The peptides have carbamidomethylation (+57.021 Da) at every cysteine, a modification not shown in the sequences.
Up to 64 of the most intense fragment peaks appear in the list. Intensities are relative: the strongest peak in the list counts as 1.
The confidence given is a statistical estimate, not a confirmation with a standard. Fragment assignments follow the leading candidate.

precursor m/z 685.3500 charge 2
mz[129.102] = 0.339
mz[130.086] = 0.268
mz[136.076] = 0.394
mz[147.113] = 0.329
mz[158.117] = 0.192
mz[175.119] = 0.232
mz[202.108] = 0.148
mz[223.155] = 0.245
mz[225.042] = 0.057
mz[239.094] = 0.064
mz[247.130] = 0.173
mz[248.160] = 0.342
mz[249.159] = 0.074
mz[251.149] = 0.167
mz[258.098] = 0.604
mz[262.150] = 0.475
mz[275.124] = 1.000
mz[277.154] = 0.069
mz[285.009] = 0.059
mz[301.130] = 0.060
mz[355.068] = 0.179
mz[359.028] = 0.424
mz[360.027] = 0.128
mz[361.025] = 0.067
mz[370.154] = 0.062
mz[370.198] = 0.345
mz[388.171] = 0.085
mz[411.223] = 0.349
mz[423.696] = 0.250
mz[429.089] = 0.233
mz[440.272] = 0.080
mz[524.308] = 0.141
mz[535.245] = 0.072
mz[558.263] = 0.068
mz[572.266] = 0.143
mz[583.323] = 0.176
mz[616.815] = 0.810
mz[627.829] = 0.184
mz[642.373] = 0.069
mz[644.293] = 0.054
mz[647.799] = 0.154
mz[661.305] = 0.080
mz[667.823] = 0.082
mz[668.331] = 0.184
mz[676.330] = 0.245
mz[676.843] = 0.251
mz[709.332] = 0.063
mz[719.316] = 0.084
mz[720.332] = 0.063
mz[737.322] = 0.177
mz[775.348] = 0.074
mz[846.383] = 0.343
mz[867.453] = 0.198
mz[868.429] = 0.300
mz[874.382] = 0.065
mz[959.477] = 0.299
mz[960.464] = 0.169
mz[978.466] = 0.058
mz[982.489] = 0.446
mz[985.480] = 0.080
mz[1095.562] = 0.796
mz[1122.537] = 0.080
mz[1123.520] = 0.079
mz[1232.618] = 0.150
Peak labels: 275.124 = b2 | 616.815 = y11(2+) | 1095.562 = y10 | 982.489 = y9 | 136.076 = imm Y | 411.223 = y3 | 370.198 = b3-H2O | 846.383 = b8 | 248.160 = y2 | 129.102 = y1-H2O | 147.113 = y1 | 959.477 = b9 | 130.086 = y1-NH3 | 676.843 = p-NH3(2+) | 423.696 = b8(2+) | 676.330 = p-H2O(2+) | 223.155 = int(HI-CO) | 867.453 = y8 | 247.130 = a2 | 251.149 = int(HI) | 1232.618 = y11 | 524.308 = y4 | 388.171 = b7(2+) | 1122.537 = b10 | 661.305 = b6 | 249.159 = int(LY-CO) | 775.348 = b7 | 277.154 = int(LY)
Peptide call: HHIDSANALYTK [probable]
Error: +5.0 ppm | Share of listed intensity explained: 61% | Source protein: Ankyrin repeat domain-containing protein 27 (ANKRD27, Q96NW4) | Residues: 173-184 | Species: Homo sapiens | Precursor neutral mass: 1368.685 Da | Residues the ladder does not order: S5-A6

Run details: Source species: Homo sapiens. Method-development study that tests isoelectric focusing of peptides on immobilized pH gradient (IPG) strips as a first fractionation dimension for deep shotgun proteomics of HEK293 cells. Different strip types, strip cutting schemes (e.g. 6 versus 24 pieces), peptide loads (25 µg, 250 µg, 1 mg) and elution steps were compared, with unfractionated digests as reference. Recorded for this sample: run type: fraction series; strain: HEK293; material: cells; dose: 250 µg peptide; fraction: 06. The peptides come from proteins digested with trypsin. The fragments were produced by HCD.